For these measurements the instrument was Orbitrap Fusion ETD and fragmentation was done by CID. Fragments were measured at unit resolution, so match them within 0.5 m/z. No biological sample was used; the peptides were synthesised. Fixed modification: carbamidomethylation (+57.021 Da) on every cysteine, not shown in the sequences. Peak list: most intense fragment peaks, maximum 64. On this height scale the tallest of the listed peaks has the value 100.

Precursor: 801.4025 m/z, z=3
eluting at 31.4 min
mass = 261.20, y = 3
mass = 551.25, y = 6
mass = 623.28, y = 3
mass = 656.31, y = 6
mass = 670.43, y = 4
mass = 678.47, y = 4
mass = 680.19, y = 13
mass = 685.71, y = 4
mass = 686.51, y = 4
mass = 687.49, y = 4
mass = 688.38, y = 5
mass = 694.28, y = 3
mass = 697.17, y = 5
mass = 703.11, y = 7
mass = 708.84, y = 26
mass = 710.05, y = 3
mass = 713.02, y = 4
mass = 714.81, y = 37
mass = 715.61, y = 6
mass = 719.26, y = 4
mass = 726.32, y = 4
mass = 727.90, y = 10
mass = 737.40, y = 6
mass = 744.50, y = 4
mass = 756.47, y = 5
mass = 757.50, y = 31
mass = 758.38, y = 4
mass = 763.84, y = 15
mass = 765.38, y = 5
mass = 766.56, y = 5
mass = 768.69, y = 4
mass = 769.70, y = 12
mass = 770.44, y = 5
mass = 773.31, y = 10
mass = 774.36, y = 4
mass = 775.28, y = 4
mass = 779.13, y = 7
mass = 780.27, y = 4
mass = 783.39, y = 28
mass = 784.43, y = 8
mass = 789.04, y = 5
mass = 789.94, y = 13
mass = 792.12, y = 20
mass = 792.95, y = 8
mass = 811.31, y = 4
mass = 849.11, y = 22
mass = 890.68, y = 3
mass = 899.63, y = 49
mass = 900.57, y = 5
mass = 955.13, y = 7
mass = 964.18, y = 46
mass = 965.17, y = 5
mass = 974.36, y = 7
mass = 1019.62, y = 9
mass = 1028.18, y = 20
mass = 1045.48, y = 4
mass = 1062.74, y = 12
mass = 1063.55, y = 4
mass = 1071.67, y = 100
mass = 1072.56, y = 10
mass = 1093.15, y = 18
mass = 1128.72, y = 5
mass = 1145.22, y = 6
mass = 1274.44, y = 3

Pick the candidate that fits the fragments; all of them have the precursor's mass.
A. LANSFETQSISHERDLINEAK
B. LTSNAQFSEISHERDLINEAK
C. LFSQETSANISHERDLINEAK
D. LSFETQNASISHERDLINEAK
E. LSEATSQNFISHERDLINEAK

Answer: C
The counts of b and y ions that match are 9 for A, 8 for B, 14 for C, 10 for D and 7 for E.

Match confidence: 99%
Fragment ions:
- 1071.67: y19^2+
- 899.63: y16^2+
- 964.18: y17^2+
- 714.81: y19^3+
- 708.84: y19-H2O^3+
- 849.11: y15^2+
- 792.12: b14-H2O^2+
- 1028.18: y18^2+
- 1093.15: b19^2+
- 763.84: y20^3+
- 769.70: y13^2+
- 1062.74: y19-H2O^2+
- 1019.62: b18-H2O^2+ or y18-NH3^2+
- 1145.22: y20^2+
- 656.31: y11^2+
- 688.38: b6-H2O
- 1128.72: b20^2+
- 687.49: y6
- 670.43: y6-NH3
- 713.02: y12^2+
- 261.20: b2